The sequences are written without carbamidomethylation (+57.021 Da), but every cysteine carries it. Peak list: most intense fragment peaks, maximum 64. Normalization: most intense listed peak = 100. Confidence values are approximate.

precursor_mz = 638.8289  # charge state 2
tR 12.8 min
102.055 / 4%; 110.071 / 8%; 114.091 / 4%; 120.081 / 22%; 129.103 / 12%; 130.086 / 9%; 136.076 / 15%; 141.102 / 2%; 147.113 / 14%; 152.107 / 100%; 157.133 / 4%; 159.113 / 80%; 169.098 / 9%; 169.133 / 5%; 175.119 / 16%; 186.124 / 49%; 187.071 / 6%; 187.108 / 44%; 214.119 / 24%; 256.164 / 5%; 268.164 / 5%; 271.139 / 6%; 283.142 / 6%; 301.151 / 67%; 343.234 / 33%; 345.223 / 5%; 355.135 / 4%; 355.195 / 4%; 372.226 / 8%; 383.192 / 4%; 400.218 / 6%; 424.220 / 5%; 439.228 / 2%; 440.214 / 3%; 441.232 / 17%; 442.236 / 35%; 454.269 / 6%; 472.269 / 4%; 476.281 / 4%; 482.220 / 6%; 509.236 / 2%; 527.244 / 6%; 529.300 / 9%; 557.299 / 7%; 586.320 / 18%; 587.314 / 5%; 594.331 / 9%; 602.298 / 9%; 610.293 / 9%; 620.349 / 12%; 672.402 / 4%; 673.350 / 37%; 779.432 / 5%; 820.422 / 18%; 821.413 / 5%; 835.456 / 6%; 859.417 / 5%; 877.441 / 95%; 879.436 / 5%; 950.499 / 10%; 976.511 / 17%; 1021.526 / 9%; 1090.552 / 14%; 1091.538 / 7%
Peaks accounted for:
147.113	y1
343.234	y2
529.300	y4
586.320	y5
673.350	y6
820.422	y7
877.441	y8
439.228	y8 2+
976.511	y9
1090.552	y10
187.108	b2
301.151	b3
400.218	b4
129.103	y1-H2O
130.086	y1-NH3
454.269	y3-H2O
169.098	b2-H2O
283.142	b3-H2O
383.192	b4-NH3
440.214	b5-NH3
159.113	a2
372.226	a4
186.124	internal VN-CO
187.071	internal GE
214.119	internal VN
271.139	internal NVG
102.055	Imm-E
120.081	Imm-F
Shortlist: {"SVNVGFSGGEK[Crotonyl]K": 0.99}
PTMs: crotonylation on K11
Calculated mass: 1275.6459 Da
Precursor error: -2.1 ppm
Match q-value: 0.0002
Protein: Probable ATP-dependent transporter SufC (sufC, P77499)
Position in protein: 141-152
Protein's organism: Escherichia coli
Order not fixed by the main ion series: S1-V2, G9-E10

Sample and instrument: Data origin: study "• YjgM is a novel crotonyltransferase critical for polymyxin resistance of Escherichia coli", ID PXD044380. This one is from Escherichia coli. Recorded for this sample: material: whole-cell protein; genotype: wild type; extract: crotonyl-lysine peptide enrichment. Enzyme used for proteolysis: trypsin. Spectra from Q Exactive, fragmentation method HCD.